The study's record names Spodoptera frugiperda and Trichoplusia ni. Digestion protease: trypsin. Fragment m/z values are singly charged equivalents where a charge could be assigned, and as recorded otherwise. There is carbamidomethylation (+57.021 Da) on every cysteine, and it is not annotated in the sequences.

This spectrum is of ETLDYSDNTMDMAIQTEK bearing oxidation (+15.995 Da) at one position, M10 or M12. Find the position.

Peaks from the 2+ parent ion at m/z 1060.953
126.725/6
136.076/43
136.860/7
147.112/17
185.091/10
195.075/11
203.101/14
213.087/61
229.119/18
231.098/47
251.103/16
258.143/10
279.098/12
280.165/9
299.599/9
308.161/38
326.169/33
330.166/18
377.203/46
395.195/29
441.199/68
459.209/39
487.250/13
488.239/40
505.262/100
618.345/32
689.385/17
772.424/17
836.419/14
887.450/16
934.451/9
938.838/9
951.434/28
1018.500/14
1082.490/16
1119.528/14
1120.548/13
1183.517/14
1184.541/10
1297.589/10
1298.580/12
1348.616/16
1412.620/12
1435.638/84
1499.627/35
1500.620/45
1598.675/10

With the modification at M12, the peptide reads ETLDYSDNTMDM(+15.99)AIQTEK. For y7 at 836.419 and y8 at 951.434, M12 gives a match and placement on M10 gives none.

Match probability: 0.99
What each peak is: 505.262 is y4; 1435.638 is y13-64; 441.199 is b4-18; 213.087 is b2-18; 231.098 is b2; 377.203 is y3; 1500.620 is y13 M+1; 136.076 is Y immonium; 488.239 is y4-17; 459.209 is b4; 1499.627 is y13; 326.169 is b3-18; 618.345 is y5; 951.434 is y8; 330.166 is internal TLD; 229.119 is internal LD; 147.112 is y1; 689.385 is y6; 772.424 is y7-64; 251.103 is internal YS; 1082.490 is y9; 887.450 is y8-64; 203.101 is a2; 1183.517 is y10; 1119.528 is y10-64; 836.419 is y7; 487.250 is y4-18; 1412.620 is y12; 279.098 is internal DY; 1297.589 is y11; 258.143 is y2-18